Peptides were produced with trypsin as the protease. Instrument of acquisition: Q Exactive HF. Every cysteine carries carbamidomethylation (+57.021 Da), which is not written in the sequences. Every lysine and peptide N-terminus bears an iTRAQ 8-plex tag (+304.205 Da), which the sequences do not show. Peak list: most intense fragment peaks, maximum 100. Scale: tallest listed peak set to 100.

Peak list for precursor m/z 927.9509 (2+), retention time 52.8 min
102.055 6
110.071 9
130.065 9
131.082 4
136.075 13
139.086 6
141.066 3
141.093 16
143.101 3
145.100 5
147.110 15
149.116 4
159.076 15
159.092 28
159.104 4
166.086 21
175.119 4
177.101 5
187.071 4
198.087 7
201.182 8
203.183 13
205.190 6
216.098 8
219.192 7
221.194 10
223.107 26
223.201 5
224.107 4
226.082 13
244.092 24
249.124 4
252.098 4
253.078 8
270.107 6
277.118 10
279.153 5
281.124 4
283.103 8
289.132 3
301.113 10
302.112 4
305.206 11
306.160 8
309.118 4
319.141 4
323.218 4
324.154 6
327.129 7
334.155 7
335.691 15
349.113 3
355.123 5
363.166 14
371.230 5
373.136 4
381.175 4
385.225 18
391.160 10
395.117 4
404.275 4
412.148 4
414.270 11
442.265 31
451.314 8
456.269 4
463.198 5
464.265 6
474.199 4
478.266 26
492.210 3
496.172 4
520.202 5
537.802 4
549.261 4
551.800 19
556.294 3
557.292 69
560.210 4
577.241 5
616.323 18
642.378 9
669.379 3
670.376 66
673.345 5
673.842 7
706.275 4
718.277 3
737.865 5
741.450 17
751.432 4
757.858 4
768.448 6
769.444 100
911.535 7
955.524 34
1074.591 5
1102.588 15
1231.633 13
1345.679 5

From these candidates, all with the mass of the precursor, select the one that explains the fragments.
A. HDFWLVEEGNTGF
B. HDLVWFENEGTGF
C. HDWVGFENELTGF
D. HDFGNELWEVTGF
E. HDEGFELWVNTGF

B, i.e. HDLVWFENEGTGF.

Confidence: almost certain
Identified fragments:
mz,ion
769.44,b4
557.29,b2
670.38,b3
955.52,b5
442.27,b1
159.09,imm W
223.11,y2
244.09,internal-EN
166.09,y1
551.80,b6^2+
616.32,b7^2+
741.45,a4
159.08,internal-GT
1102.59,b6
363.17,y4-H2O
226.08,internal-EN-H2O
1231.63,b7
414.27,a1
301.11,internal-NEG
277.12,internal-FE
391.16,internal-FEN
642.38,a3
110.07,imm H
216.10,internal-GTG
283.10,internal-NEG-H2O
306.16,internal-WF-CO
198.09,internal-GTG-H2O
673.84,b8^2+ isotope
334.16,internal-WF
102.06,imm E
324.15,y3
1345.68,b8
463.20,internal-WFE
520.20,internal-FENE
673.35,b8^2+
577.24,internal-WFEN
355.12,internal-ENE-H2O
737.87,b9^2+
757.86,b10-NH3^2+
373.14,internal-ENE
751.43,b4-H2O
131.08,internal-GT-CO
187.07,internal-EG
381.18,y4
249.12,internal-FE-CO
141.07,internal-GT-H2O
492.21,y5-H2O